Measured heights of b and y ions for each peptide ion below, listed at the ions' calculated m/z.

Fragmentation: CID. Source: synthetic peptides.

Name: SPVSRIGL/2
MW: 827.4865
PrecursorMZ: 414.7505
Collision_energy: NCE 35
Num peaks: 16
132.102 2 y1
185.092 22 b2
189.123 9 y2
284.160 22 b3
302.207 7 y3
320.692 2 b6^2+
322.708 31 y6^2+
349.203 12 b7^2+
371.193 100 b4
458.309 12 y4
527.294 14 b5
545.341 88 y5
640.378 16 b6
644.409 71 y6
697.399 6 b7
741.462 2 y7

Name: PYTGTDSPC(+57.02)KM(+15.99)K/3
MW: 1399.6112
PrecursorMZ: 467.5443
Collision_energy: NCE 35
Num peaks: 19
147.113 1 y1
261.123 14 b2
291.641 2 y4^2+
294.148 3 y2
340.167 12 y5^2+
362.171 6 b3
383.683 98 y6^2+
419.193 1 b4
422.243 2 y3
491.720 3 y8^2+
520.240 16 b5
570.755 100 y10^2+
582.274 3 y4
627.760 4 b11^2+
635.267 37 b6
652.286 70 y11^2+
679.327 8 y5
722.299 1 b7
766.359 4 y6

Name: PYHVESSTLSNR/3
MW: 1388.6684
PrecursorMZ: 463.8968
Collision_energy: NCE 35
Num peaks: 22
245.143 12 y4^2+
289.162 8 y2
295.666 8 y5^2+
313.650 36 b5^2+
357.166 20 b6^2+
376.194 100 y3
382.698 12 y7^2+
398.182 8 b3
400.682 16 b7^2+
451.206 28 b8^2+
489.278 72 y4
497.251 4 b4
507.748 16 b9^2+
551.264 4 b10^2+
590.326 28 y5
626.293 16 b5
646.815 4 y11^2+
677.358 8 y6
713.325 12 b6
764.390 16 y7
800.357 12 b7
901.405 12 b8

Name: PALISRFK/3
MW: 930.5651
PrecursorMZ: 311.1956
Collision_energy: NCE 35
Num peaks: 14
147.113 3 y1
169.097 14 b2
269.161 2 y4^2+
282.181 5 b3
294.181 3 y2
319.703 7 b6^2+
325.703 17 y5^2+
382.245 69 y6^2+
393.237 4 b7^2+
395.265 2 b4
417.763 100 y7^2+
450.282 1 y3
537.314 19 y4
650.398 4 y5

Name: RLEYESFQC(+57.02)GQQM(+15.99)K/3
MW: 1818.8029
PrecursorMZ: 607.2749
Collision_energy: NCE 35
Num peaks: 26
294.148 26 y2
304.147 11 y5^2+
346.174 11 b5^2+
384.162 37 y6^2+
389.690 21 b6^2+
399.235 11 b3
422.207 47 y3
448.192 53 y7^2+
463.224 11 b7^2+
521.726 26 y8^2+
527.254 63 b8^2+
550.265 26 y4
562.298 32 b4
565.242 26 y9^2+
629.763 5 y10^2+
635.780 11 b10^2+
691.341 47 b5
699.809 53 b11^2+
711.295 5 y11^2+
763.838 47 b12^2+
767.317 100 y6
778.373 47 b6
837.356 58 b13^2+
895.376 21 y7
925.441 42 b7
1053.500 21 b8

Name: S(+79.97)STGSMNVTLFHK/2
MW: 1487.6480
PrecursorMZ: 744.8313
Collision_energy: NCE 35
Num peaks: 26
255.038 6 b2
284.172 18 y2
356.085 15 b3
413.107 10 b4
429.745 5 y7^2+
431.240 30 y3
495.265 3 y8^2+
500.139 17 b5
538.781 8 y9^2+
544.324 36 y4
567.292 23 y10^2+
617.816 52 y11^2+
631.179 15 b6
645.372 100 y5
661.332 54 y12^2+
671.779 22 b12^2+
844.291 15 b8
858.483 39 y7
945.338 3 b9
989.524 23 y8
1058.422 5 b10
1076.556 13 y9
1133.577 20 y10
1205.491 4 b11
1234.625 1 y11
1342.550 18 b12

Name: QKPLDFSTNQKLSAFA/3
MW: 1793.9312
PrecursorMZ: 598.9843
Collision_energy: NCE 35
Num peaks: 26
237.123 11 y2
308.160 3 y3
382.719 1 y7^2+
395.193 2 y4
408.716 1 b7^2+
439.740 3 y8^2+
459.240 3 b8^2+
467.298 1 b4
490.264 7 y9^2+
508.277 7 y5
516.261 7 b9^2+
533.780 3 y10^2+
580.291 14 b10^2+
582.325 3 b5
636.372 4 y6
644.338 3 b11^2+
700.880 7 b12^2+
729.393 1 b6
744.396 13 b13^2+
764.430 3 y7
769.896 4 y14^2+
779.915 100 b14^2+
816.425 2 b7
853.449 31 b15^2+
878.473 4 y8
917.473 1 b8

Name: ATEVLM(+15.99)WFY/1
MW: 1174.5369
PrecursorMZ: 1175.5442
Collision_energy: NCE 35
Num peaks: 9
514.287 2 b5
515.229 1 y3
661.323 14 b6
662.264 9 y4
775.348 6 y5
847.402 48 b7
874.417 2 y6
994.470 100 b8
1003.459 3 y7

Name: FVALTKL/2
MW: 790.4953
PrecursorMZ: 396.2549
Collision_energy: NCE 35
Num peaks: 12
132.102 3 y1
247.144 48 b2
260.197 2 y2
318.181 26 b3
330.708 7 b6^2+
361.245 5 y3
431.265 2 b4
474.329 6 y4
532.313 3 b5
545.366 100 y5
644.434 2 y6
660.408 12 b6

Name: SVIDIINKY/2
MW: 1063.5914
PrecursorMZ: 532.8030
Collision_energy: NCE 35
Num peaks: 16
182.081 37 y1
187.108 25 b2
300.192 14 b3
310.176 14 y2
415.219 16 b4
424.219 32 y3
439.753 41 y7^2+
442.266 43 b8^2+
489.287 1 y8^2+
537.303 6 y4
641.387 21 b6
650.387 13 y5
755.430 15 b7
765.414 52 y6
878.498 74 y7
883.525 100 b8